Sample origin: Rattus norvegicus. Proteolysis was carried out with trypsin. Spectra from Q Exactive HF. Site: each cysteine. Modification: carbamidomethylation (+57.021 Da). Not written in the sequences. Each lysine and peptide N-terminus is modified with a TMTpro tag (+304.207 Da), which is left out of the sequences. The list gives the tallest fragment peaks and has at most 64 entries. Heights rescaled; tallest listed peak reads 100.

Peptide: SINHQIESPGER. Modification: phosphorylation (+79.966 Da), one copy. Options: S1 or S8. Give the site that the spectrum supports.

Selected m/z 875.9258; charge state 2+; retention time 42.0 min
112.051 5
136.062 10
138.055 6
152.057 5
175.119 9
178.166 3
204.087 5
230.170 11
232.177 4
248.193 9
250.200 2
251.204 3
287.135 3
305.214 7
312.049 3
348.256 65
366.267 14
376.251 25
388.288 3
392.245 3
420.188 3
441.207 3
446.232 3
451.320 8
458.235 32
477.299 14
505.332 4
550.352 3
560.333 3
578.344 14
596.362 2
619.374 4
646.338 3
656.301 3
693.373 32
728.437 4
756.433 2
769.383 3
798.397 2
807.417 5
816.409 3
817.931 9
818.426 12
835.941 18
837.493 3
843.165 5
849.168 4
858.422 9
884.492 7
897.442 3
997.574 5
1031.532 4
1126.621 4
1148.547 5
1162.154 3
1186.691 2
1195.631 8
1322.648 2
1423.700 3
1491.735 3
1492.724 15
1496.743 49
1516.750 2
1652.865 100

The location is S8: SINHQIES[Phospho]PGER. With the modification on S8 there is a fit to b5 at 884.492, b6 at 997.574 and b7 at 1126.621; with it on S1 there is not.

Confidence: high
Fragment annotation: 458.235 y4; 175.119 y1; 1195.631 b8-98; 305.214 whole tag; 884.492 b5; 997.574 b6; 1148.547 y10-98; 1126.621 b7; 728.437 a4; 619.374 b3; 505.332 b2; 769.383 y7-98; 392.245 b1; 897.442 y8-98; 441.207 y4-17; 656.301 y6-98; 287.135 y2-17; 756.433 b4